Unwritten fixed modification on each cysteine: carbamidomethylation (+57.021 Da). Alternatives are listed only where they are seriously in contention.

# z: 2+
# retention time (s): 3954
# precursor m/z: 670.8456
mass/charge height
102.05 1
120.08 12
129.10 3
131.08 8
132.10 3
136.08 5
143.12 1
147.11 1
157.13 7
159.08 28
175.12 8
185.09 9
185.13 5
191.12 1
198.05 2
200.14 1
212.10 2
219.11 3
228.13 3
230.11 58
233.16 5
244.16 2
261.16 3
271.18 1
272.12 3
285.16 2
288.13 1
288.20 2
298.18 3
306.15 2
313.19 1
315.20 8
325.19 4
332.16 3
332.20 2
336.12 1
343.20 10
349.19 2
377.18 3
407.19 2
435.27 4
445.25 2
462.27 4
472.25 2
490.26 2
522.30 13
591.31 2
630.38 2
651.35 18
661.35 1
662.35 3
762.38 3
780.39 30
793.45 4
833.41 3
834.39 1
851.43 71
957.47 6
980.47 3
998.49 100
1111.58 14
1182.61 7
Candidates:
* SAALFAEESFLR (99%)
Modified residues: none | Molecular formula: C61H93N15O19 | Calculated mass: 1339.6772 Da | Precursor error: -0.4 ppm | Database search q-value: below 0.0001 | Precursor neutral mass: 1339.677 Da | Order not shown by the fragments: S1-A2
Labelled peaks:
y(1)+ +R	175.12
y(2)+ +L	288.20
y(3)+ +F	435.27
y(4)+ +S	522.30
y(5)+ +E	651.35
y(6)+ +E	780.39
y(7)+ +A	851.43
y(8)+ +F	998.49
y(9)+ +L	1111.58
y(10)+ +A	1182.61
b(2)+ +SA	159.08
b(3)+ +A	230.11
b(4)+ +L	343.20
b(5)+ +F	490.26
y(2)-NH3+	271.18
y(6)-H2O+	762.38
y(7)-H2O+	833.41
y(7)-NH3+	834.39
b(3)-H2O+	212.10
b(4)-H2O+	325.19
b(5)-H2O+	472.25
a(2)+	131.08
a(4)+	315.20
a(5)+	462.27
int AL-CO	157.13
int AL	185.13
int FA-CO	191.12
int FA	219.11
int LF-CO	233.16
int LF	261.16
int ALF	332.20
imm F	120.08

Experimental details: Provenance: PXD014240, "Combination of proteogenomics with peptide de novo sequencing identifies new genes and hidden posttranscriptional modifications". The sample was obtained from Sordaria macrospora. Recorded for this sample: strain: R19027 (wild type); genotype: wild type; genome: PRJNA391581; material: mycelium; time: 7 days; medium: BMM liquid medium; method: trypsin digestion, pH 8. Protease for the digest: trypsin.